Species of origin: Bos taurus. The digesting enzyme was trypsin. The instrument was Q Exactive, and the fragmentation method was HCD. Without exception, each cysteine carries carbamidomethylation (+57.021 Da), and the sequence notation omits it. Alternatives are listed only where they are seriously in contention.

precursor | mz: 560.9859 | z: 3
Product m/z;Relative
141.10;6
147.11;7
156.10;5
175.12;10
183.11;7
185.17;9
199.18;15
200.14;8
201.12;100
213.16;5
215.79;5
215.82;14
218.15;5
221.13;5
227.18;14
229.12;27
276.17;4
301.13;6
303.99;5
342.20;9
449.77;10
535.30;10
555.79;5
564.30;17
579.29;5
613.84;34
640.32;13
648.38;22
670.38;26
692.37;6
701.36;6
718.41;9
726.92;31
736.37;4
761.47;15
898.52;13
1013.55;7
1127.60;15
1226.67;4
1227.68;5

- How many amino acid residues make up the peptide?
  The peptide has 14 residues.

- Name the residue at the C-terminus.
  The residue is arginine (R).

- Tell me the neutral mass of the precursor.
  1679.936 Da, obtained as 3 × (m/z − 1.00728).

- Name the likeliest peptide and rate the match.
  DILLVNDHLLNFVR
Confidence: very strong

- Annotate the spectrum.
  175.12 y1+
185.17 int(LV-CO)
199.18 int(IL-CO)
201.12 a2+
213.16 int(LV)
227.18 int(IL)
229.12 b2+
342.20 b3+
449.77 y7++
535.30 y4+
555.79 y9-NH3++
564.30 y9++
613.84 y10++
648.38 y5+
670.38 y11++
718.41 y12-NH3++
726.92 y12++
761.47 y6+
898.52 y7+
1013.55 y8+
1127.60 y9+
1226.67 y10+
1227.68 y10+ isotope

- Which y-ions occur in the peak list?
  y1, y4, y5, y6, y7, y8, y9, y10, y11 and y12.